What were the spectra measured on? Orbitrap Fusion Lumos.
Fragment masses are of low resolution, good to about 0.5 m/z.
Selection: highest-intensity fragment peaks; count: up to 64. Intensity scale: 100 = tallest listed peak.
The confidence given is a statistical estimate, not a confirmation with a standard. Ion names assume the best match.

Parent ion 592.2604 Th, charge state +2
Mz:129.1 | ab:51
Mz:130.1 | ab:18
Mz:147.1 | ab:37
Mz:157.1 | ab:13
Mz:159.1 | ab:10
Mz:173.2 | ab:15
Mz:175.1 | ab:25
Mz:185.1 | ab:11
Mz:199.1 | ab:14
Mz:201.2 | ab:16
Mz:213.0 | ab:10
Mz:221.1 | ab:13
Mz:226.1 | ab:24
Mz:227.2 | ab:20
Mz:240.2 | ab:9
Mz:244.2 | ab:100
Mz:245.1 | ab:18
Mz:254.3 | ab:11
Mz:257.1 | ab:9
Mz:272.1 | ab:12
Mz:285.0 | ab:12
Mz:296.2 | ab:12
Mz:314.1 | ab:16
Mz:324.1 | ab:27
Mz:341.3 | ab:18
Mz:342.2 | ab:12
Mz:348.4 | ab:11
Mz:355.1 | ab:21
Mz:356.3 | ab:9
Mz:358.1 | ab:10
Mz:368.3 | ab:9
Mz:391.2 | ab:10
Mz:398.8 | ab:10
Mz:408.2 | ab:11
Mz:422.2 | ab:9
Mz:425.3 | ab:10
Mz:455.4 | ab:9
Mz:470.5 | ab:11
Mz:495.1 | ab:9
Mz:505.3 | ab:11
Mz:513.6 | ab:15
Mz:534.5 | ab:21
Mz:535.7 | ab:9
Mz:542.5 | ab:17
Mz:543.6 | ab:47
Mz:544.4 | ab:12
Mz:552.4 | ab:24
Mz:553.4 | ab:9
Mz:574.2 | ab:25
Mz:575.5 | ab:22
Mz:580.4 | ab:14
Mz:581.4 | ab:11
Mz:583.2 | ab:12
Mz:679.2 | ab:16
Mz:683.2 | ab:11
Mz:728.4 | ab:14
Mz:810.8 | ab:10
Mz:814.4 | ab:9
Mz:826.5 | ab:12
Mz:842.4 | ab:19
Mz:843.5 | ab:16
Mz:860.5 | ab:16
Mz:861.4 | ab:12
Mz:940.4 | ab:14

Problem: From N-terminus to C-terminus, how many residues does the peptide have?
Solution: It contains 9 residues.

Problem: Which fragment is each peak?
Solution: 147.1 = y1, 244.2 = y2, 358.1 = y3, 505.3 = y4, 860.5 = y7, 324.1 = b2, 679.2 = b5, 940.4 = b7, 728.4 = b6-H3PO4, 296.2 = a2, 129.1 = a1 or y1-H2O, 226.1 = b2-H3PO4 or y2-H2O, 842.4 = b7-H3PO4 or y7-H2O, 543.6 = precursor-H3PO4^2, 583.2 = precursor-H2O^2

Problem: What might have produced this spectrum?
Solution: RS[Phospho]PEEFNPK
Conf.: near certain, 99%
Competing matches: none close

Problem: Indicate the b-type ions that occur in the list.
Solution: b2, b5 and b7.

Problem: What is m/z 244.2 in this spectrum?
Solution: The m/z 244.2 peak is y2, meaning the last 2 residues (PK), charge 1+.